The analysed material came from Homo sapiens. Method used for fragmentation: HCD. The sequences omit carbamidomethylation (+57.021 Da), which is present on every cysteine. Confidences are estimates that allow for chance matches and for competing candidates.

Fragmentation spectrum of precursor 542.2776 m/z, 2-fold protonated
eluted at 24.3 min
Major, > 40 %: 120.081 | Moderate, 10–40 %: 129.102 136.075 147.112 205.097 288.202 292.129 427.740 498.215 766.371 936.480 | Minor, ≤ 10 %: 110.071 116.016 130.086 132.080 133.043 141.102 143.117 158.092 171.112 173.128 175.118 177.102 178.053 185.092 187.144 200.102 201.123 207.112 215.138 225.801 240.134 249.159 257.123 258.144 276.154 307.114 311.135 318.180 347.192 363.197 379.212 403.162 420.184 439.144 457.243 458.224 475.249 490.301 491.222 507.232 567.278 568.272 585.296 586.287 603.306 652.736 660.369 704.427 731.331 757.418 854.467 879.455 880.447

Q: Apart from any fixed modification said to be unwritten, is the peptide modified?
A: No, none.

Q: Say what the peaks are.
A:
* 120.081 = immonium F
* 129.102 = y1-H2O
* 130.086 = y1-NH3
* 136.075 = immonium Y
* 143.117 = int(GI-CO)
* 147.112 = y1
* 171.112 = int(GI)
* 177.102 = a2
* 200.102 = int(QA)
* 205.097 = b2
* 257.123 = int(QQ)
* 258.144 = y2-H2O
* 276.154 = y2
* 292.129 = int(YQ)
* 318.180 = b3
* 347.192 = y3
* 420.184 = int(YQQ)
* 457.243 = y4-H2O
* 458.224 = y4-NH3
* 475.249 = y4
* 491.222 = int(YQQA)
* 585.296 = y5-H2O
* 586.287 = y5-NH3
* 603.306 = y5
* 766.371 = y6
* 879.455 = y7
* 936.480 = y8

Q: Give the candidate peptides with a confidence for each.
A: FGIYQQAEK, probability 99%

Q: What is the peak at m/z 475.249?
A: The peak at m/z 475.249 belongs to y4, i.e. the last 4 residues (QAEK), charge 1+.

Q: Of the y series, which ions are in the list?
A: y1, y2, y3, y4, y5, y6, y7 and y8.

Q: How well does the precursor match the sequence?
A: Calculated m/z: 542.2771; error: +0.9 ppm.